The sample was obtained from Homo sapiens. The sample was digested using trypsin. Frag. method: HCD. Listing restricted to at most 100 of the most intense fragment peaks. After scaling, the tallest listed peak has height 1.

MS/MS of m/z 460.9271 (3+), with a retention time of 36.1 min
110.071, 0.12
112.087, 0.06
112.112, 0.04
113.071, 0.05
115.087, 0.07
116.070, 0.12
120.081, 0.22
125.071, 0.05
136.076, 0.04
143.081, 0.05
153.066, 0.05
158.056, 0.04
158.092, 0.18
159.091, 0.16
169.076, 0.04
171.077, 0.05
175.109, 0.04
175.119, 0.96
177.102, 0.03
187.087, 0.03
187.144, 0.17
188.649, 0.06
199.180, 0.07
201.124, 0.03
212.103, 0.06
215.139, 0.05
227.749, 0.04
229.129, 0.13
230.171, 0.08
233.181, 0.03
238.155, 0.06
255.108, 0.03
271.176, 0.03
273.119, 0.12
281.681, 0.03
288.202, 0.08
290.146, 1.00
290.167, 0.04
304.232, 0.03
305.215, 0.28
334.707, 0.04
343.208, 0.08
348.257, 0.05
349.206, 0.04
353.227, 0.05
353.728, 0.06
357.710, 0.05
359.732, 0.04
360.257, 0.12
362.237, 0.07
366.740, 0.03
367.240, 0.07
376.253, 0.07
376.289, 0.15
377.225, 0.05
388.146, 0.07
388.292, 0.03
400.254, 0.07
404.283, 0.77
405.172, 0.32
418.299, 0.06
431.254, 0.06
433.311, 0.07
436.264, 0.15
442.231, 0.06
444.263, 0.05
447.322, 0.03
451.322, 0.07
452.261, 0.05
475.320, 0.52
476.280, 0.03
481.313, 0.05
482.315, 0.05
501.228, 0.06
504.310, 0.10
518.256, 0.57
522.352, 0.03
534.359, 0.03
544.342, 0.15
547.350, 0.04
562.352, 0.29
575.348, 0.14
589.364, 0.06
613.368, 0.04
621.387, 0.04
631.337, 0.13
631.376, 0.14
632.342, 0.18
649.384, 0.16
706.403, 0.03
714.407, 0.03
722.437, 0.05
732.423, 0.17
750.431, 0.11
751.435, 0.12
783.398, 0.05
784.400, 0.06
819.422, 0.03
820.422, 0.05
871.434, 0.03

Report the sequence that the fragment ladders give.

The precursor at m/z 460.9271, charge 3+, has a neutral mass of 1379.759 Da.

y ladder, read from the C-terminal end, beginning with water plus a proton (19.018):
y1 175.119: +156.101 = R
y2 290.146: +115.027 = D
y3 405.172: +115.026 = D
y4 518.256: +113.084 = L/I
y5 631.337: +113.081 = L/I
y7 819.422: +188.085 = possibly S + T
End of the y ladder to MH+: 561.34 = possibly R + T, after taking off the terminal +304.21

b series read N-terminus first; origin at a proton (1.007):
b1 404.283: +403.276 = V with the terminal +304.21
b2 475.320: +71.037 = A
b3 562.352: +87.032 = S
b4 649.384: +87.032 = S
b5 750.431: +101.047 = T

The match is the peptide [TMTpro]-VASSTLLDDR. Its calculated mass is 1379.758 Da. Telling L from I takes more than these masses.

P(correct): 0.99
Identified fragments:
  112.087 Imm-R-NH3
  158.092 y1-NH3
  175.119 y1
  187.144 int TL-CO
  215.139 int TL
  273.119 y2-NH3
  290.146 y2
  305.215 cleaved tag
  376.289 a1
  388.146 y3-NH3
  404.283 b1
  405.172 y3
  447.322 a2
  475.320 b2
  501.228 y4-NH3
  518.256 y4
  534.359 a3
  544.342 b3-H2O
  562.352 b3
  621.387 a4
  631.337 y5
  631.376 b4-H2O
  649.384 b4
  722.437 a5
  732.423 b5-H2O
  750.431 b5
  819.422 y7